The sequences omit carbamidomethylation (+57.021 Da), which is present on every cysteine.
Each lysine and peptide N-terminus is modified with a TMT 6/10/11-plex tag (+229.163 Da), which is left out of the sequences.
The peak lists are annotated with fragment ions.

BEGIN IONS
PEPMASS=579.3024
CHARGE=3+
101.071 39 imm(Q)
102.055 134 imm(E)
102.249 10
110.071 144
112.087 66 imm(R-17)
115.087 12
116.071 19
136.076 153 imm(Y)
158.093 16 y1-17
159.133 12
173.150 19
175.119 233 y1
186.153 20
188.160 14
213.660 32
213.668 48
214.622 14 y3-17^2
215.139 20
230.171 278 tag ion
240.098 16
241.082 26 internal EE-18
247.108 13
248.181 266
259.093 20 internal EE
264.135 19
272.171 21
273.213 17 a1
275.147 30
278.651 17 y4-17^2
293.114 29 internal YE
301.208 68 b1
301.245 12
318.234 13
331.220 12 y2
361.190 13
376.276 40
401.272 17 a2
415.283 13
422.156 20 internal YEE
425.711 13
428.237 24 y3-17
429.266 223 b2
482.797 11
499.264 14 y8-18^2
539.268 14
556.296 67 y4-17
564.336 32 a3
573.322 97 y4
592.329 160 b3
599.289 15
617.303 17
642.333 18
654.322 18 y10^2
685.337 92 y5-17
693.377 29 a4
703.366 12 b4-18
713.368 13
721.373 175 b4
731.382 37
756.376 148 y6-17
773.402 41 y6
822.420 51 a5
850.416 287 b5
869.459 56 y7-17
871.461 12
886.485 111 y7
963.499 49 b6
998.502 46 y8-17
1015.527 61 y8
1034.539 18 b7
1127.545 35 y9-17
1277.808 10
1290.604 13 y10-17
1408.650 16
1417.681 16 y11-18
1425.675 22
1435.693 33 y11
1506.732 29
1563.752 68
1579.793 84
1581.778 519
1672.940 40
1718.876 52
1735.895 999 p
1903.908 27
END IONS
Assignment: AQYEELAEQNRR
Reliability: 0.99
Not ruled out: nothing close
Modified residues: only the fixed ones
Molecular formula: C70[13C]4H119N22[15N]O25
Monoisotopic mass: 1734.8852 Da
Precursor mass error: +0.1 ppm
Taxon: Homo sapiens
Residues the ladder does not order: Q9-N10

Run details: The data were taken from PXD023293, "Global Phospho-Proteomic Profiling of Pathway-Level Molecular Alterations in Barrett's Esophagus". Sample origin: Homo sapiens. Sample conditions: material: esophageal biopsy; multiplexed: Barrett's esophagus, paired adjacent normal and non-Barrett's control biopsies. The peptides come from proteins digested with trypsin. Acquisition was done on Q Exactive HF-X. Fragments with a clear isotope pattern were recalculated as singly charged ions.